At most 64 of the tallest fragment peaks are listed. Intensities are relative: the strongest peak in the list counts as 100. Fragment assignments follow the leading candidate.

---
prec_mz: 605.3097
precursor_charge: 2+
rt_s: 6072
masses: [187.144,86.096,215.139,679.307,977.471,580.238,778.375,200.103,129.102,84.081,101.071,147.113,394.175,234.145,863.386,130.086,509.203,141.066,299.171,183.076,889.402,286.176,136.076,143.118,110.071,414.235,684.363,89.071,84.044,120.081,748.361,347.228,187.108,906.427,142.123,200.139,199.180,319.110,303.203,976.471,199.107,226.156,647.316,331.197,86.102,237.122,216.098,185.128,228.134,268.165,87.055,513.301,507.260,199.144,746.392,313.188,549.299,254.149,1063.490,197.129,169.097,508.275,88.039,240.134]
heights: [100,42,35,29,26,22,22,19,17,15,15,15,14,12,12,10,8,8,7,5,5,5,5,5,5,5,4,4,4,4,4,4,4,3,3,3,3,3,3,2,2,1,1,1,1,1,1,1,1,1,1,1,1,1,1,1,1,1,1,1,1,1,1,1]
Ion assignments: immonium E-H2O (84.044) | immonium K-NH3 (84.081) | immonium L/I (86.096) | a1 (88.039) | immonium F (120.081) | y1-H2O (129.102) | y1-NH3 (130.086) | y1 (147.113) | a2 (187.108) | y2 (234.145) | y3 (347.228) | b5 (647.316) | b6 (748.361) | b7 (863.386) | b8 (976.471)
Sequences that fit:
- DVRFETDLSK [very high]
Chemical formula: C52H84N14O19
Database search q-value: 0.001
Organism: Helicobacter pylori
Stretches of unproven order: D1-E5

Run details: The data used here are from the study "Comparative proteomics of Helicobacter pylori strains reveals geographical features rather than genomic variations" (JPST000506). Proteolysis was carried out with trypsin.